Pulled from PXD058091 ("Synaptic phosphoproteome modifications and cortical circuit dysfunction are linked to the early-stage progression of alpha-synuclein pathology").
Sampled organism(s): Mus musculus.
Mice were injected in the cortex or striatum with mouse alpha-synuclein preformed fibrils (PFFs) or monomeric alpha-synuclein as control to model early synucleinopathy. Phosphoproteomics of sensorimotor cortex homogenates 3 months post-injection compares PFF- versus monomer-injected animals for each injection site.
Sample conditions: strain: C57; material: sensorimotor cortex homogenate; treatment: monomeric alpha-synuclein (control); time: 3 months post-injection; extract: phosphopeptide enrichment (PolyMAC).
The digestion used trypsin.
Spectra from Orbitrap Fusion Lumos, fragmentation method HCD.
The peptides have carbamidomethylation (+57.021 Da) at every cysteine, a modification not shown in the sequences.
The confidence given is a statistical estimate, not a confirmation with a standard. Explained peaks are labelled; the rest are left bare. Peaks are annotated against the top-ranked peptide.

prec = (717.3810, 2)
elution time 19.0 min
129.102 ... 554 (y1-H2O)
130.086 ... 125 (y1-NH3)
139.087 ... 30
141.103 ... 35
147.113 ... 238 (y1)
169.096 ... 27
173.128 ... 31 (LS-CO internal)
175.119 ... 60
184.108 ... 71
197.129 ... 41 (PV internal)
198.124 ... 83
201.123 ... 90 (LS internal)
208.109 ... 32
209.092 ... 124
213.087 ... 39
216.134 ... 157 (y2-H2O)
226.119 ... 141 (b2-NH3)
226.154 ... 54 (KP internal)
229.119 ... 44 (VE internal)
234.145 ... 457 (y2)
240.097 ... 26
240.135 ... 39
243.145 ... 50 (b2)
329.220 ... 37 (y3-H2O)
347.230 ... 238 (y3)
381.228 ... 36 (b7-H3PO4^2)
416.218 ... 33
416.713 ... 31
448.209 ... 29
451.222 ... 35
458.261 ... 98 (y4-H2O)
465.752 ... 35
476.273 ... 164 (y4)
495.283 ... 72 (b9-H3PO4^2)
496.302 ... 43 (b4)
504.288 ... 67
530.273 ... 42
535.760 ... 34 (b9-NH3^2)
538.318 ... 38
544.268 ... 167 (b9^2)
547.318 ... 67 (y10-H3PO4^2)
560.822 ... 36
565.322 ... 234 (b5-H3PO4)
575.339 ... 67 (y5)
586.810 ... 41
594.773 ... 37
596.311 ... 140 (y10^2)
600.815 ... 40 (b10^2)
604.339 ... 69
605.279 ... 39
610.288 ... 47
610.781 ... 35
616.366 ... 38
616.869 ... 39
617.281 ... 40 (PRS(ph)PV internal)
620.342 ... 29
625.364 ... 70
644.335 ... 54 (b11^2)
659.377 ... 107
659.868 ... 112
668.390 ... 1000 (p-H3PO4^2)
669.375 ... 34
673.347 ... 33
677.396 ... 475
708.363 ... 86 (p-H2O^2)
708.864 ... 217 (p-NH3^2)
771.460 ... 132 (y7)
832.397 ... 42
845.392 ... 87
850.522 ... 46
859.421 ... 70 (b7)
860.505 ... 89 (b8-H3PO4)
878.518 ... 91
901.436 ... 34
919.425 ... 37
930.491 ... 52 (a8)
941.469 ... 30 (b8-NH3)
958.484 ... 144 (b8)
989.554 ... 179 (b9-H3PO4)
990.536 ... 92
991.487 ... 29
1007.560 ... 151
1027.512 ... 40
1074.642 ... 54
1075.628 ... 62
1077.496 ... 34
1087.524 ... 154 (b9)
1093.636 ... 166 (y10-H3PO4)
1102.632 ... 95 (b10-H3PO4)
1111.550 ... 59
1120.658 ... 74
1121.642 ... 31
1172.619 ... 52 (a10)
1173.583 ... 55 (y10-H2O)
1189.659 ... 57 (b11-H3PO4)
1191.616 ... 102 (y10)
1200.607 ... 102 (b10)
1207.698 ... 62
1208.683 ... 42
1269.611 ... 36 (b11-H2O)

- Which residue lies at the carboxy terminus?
  Lysine, symbol K.

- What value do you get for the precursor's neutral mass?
  A neutral mass of 1432.747 Da follows from (m/z − 1.00728) × 2.

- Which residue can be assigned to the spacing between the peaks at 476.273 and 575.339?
  The peaks are 99.066 apart, matching valine (V) with residue mass 99.068.

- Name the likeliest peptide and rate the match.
  NKPRS(ph)PVVELSK (0.99)

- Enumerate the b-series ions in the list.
  b2, b4, b7, b8, b9, b10 and b11.

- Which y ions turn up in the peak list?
  y1, y2, y3, y4, y5, y7 and y10.

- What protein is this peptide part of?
  Beta-adrenergic receptor kinase 1 (Grk2, Q99MK8), residues 666 to 677.